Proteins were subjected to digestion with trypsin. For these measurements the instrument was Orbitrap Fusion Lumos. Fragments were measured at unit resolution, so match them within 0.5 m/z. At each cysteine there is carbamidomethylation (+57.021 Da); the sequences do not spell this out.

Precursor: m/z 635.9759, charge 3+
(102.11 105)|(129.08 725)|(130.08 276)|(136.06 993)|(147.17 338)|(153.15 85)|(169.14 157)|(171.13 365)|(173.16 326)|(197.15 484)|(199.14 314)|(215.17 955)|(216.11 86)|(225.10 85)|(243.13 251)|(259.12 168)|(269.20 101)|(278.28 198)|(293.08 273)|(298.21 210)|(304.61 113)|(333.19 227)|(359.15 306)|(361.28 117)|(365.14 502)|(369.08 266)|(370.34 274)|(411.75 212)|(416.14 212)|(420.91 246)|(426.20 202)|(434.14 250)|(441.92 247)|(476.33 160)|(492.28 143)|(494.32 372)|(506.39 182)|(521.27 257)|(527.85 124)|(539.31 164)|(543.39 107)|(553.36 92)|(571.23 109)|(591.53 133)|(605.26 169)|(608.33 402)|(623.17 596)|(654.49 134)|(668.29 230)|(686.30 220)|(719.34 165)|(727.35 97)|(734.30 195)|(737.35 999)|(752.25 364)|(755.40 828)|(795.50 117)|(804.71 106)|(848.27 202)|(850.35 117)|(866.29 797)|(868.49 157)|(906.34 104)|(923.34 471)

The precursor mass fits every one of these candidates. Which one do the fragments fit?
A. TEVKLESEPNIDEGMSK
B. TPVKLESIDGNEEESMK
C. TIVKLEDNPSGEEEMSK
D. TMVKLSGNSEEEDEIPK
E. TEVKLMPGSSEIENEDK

Pick B, TPVKLESIDGNEEESMK. b and y ions that find a matching peak: 5 for A, 19 for B, 8 for C, 4 for D and 3 for E.

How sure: near certain, 99%
What each peak is:
- y1, 147.17
- y3, 365.14
- y4, 494.32
- y5, 623.17
- y6, 752.25
- y7, 866.29
- y8, 923.34
- b2, 199.14
- b3, 298.21
- b4, 426.20
- b5, 539.31
- b6, 668.29
- b7, 755.40
- b8, 868.49
- b9 2+, 492.28
- y1-H2O, 129.08
- y5-H2O, 605.26
- y6-H2O, 734.30
- y7-H2O, 848.27
- y8-NH3, 906.34
- b7-H2O, 737.35
- a2, 171.13
- b5-H2O or b10 2+, 521.27